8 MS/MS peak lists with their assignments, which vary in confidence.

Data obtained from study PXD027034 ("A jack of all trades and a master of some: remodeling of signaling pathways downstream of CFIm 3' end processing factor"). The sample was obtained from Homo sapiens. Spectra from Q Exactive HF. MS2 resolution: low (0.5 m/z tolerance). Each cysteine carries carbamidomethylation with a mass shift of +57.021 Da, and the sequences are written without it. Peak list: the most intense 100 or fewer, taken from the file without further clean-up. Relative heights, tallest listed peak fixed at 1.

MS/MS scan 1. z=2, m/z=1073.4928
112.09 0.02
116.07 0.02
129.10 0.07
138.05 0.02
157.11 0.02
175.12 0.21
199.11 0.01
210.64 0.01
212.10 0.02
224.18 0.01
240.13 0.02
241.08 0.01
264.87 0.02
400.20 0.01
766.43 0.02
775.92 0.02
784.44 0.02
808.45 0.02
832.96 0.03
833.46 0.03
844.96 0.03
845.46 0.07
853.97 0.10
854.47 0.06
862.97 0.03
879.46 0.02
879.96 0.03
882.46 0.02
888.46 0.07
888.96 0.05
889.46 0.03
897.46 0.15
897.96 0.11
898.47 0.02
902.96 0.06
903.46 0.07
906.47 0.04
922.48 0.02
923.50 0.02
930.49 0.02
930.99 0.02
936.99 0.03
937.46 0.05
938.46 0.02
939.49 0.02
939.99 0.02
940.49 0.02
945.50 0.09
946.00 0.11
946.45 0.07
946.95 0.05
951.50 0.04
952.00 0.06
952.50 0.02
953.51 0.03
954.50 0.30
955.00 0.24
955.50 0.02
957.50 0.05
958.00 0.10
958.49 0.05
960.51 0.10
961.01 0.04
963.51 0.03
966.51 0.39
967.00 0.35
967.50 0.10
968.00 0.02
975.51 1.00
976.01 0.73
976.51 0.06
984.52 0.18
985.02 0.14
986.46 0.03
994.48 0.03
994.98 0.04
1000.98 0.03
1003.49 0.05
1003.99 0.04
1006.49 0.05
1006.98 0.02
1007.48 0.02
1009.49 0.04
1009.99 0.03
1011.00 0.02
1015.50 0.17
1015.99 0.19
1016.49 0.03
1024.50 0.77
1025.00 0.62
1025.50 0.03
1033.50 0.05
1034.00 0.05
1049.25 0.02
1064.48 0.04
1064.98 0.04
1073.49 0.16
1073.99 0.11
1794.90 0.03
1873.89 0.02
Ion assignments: none made
Peptide call: unknown

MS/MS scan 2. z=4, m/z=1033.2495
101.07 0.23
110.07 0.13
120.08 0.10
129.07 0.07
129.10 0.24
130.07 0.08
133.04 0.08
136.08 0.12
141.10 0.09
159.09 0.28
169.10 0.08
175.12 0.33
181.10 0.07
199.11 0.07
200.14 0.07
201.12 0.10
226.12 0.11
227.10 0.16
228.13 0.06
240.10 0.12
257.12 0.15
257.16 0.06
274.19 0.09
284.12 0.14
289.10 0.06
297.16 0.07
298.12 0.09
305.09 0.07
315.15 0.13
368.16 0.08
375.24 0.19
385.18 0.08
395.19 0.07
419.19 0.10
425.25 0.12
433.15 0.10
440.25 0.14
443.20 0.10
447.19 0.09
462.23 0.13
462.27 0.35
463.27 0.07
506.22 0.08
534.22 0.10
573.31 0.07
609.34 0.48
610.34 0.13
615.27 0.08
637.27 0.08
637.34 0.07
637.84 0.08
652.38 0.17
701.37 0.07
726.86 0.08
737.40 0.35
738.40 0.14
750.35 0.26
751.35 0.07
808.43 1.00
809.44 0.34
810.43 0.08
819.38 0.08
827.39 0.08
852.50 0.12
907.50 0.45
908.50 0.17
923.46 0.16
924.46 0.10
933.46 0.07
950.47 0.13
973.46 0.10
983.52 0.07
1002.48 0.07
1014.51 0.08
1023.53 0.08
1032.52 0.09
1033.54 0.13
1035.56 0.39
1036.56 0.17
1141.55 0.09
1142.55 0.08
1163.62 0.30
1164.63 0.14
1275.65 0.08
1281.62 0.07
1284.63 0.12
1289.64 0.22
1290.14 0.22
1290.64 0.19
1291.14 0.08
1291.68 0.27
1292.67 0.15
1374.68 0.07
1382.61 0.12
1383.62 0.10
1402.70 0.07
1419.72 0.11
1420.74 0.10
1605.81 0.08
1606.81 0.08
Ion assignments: none made
Peptide call: no peptide assigned

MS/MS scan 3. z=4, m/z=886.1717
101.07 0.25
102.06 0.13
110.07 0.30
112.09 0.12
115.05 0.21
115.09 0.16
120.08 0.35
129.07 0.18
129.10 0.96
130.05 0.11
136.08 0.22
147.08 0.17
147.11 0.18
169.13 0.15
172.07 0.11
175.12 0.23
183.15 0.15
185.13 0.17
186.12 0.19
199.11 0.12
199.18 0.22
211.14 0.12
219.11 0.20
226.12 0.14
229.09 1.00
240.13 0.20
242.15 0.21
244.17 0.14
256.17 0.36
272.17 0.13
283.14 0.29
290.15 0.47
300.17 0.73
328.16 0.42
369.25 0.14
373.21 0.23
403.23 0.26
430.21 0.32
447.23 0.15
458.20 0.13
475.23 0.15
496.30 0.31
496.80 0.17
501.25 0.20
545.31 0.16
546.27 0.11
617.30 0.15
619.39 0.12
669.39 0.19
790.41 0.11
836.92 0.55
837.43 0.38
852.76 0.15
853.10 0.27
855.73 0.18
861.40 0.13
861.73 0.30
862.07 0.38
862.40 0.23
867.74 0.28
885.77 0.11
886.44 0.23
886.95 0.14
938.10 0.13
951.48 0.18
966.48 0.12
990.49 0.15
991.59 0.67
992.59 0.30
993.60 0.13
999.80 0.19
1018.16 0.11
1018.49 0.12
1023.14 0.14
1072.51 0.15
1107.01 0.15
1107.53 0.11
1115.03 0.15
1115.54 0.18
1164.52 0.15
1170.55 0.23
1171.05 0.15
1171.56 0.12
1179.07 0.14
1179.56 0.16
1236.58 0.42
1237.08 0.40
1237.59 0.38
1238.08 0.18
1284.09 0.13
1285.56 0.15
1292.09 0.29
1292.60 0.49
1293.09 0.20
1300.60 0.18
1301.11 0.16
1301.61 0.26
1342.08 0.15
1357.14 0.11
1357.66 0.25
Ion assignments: none made
Peptide call: unknown

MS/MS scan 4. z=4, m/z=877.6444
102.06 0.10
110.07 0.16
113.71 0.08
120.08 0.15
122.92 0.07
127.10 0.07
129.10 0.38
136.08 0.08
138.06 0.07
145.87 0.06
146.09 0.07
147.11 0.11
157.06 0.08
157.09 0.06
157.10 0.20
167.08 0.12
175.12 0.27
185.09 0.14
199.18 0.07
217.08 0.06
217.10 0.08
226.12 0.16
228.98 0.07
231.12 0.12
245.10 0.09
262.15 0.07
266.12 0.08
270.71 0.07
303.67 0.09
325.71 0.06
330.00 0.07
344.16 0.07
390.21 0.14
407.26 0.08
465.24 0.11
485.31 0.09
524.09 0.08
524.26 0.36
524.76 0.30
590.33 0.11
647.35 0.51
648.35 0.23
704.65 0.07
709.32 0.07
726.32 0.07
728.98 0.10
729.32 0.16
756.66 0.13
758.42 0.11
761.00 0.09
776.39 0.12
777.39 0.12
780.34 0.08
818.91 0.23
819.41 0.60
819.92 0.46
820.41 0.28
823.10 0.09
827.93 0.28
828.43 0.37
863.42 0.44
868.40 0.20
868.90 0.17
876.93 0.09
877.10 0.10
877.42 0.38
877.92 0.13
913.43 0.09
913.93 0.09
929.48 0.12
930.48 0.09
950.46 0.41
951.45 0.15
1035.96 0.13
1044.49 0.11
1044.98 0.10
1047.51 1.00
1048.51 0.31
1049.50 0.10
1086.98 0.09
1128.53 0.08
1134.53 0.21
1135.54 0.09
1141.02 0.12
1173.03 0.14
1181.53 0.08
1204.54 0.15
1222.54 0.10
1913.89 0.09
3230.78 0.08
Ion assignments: none made
Peptide call: none found

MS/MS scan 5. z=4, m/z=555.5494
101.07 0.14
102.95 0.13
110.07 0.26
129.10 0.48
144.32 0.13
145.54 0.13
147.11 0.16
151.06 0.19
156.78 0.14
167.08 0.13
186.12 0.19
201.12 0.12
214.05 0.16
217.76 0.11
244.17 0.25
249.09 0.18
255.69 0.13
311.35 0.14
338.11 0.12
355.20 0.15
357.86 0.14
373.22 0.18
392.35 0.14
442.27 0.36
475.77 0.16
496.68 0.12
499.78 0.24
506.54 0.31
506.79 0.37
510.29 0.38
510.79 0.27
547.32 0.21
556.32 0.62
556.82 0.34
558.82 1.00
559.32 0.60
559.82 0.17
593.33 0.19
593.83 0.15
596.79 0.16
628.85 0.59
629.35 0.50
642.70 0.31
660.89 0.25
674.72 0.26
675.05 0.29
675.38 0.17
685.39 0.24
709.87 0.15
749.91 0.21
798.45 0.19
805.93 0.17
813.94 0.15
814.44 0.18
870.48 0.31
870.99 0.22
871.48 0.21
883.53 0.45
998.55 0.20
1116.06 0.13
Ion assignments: 558.82 (y11^2+) | 628.85 (y13-H3PO4^2+) | 510.29 (y10^2+) | 642.70 (y12^2+) | 870.48 (y17-H3PO4^2+) | 749.91 (y15-H3PO4^2+) | 593.33 (y12-H3PO4^2+) | 373.22 (y11^3+) | 813.94 (y16-H3PO4^2+)
Peptide call: VPGKLQELAS(ph)PPAGRPTPAPR
Estimated probability: 0.99
Other candidates: none
Formula: C95H160N29O30P; Mass error: +2.8 ppm; Intensity explained: 22%; Source protein: MICAL-like protein 1 (MICALL1, Q8N3F8)

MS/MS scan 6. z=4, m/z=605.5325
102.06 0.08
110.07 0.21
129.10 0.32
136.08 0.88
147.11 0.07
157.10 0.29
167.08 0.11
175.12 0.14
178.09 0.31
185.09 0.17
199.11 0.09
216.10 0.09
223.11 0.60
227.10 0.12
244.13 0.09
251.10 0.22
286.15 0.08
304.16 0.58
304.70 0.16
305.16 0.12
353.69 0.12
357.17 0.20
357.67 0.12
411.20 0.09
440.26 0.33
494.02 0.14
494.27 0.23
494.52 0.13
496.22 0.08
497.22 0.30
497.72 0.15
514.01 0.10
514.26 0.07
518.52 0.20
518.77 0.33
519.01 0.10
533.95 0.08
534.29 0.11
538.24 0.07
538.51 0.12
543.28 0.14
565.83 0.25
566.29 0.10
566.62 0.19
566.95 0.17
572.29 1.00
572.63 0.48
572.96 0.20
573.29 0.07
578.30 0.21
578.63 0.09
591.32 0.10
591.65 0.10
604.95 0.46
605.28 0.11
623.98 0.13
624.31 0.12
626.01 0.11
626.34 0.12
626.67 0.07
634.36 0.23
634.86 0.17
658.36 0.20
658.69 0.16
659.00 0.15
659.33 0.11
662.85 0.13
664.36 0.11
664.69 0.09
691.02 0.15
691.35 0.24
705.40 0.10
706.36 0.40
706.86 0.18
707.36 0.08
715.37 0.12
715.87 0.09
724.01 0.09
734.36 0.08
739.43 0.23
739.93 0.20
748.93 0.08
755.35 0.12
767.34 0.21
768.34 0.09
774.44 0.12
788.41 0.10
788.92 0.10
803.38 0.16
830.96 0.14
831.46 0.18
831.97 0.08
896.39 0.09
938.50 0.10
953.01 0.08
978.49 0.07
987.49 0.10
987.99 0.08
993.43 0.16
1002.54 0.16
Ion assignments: 136.08 (Y immonium) | 223.11 (a2) | 129.10 (y1-H2O) | 497.22 (b4-H2O or y9-H3PO4^2+) | 251.10 (b2) | 110.07 (H immonium) | 788.41 (y13^2+) | 664.69 (b11^2+) | 953.01 (y16^2+) | 987.99 (y17-H3PO4^2+) | 147.11 (y1) | 978.49 (y8)
Peptide call: YSPS(ph)QNSPIHHIPSRRS(ph)PAK
Estimated probability: 0.35
Other candidates: YSPS(ph)QNSPIHHIPS(ph)RRSPAK - 0.25; YSPSQNS(ph)PIHHIPSRRS(ph)PAK - 0.10; YSPSQNS(ph)PIHHIPS(ph)RRSPAK - 0.10
Localization is not certain.
Source protein: Bcl-2-associated transcription factor 1 (BCLAF1, Q9NYF8)

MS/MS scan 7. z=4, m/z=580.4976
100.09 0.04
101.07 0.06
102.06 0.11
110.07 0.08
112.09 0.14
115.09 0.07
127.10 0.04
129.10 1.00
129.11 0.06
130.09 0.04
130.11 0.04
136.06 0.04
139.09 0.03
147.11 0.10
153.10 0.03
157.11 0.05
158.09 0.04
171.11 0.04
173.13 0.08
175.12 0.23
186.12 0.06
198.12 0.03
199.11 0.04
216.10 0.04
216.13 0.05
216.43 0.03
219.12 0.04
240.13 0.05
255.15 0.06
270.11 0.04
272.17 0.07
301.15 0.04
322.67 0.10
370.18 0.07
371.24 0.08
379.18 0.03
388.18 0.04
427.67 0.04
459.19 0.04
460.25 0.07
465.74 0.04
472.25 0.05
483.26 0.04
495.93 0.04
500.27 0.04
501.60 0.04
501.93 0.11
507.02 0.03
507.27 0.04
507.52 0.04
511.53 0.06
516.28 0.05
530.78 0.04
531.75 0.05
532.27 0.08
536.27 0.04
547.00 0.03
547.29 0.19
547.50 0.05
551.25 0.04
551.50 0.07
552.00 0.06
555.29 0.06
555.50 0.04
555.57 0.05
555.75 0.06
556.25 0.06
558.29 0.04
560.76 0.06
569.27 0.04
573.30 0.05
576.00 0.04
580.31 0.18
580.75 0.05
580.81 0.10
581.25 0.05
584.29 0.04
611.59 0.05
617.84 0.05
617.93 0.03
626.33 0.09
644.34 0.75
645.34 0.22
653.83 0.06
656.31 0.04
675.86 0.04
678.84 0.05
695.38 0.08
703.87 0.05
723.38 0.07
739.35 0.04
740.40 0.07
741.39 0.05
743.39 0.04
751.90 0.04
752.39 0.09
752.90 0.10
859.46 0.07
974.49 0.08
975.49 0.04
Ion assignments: none made
Peptide call: not identified

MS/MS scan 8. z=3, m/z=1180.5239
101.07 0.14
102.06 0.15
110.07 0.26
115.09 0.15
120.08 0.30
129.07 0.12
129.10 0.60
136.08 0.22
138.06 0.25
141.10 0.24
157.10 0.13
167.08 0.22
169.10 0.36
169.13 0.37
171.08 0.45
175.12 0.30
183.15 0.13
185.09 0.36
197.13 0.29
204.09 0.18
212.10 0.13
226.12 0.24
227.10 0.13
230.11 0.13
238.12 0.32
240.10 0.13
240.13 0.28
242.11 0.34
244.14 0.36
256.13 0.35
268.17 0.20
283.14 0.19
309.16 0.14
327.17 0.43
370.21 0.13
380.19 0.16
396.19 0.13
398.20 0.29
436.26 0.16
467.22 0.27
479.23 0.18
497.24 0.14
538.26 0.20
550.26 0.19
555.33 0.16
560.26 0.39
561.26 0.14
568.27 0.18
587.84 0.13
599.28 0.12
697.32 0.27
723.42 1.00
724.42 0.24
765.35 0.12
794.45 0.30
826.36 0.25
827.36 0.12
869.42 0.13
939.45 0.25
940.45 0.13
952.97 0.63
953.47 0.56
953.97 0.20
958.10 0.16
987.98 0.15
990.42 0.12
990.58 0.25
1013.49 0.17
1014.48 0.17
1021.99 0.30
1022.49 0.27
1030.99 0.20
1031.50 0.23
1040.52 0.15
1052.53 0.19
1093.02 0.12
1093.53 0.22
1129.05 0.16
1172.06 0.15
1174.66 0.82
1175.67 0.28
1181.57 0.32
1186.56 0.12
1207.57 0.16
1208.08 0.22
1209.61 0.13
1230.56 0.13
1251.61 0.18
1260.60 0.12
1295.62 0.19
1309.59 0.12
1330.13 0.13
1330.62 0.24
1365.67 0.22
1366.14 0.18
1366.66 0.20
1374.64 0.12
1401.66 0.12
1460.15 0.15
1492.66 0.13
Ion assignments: none made
Peptide call: unknown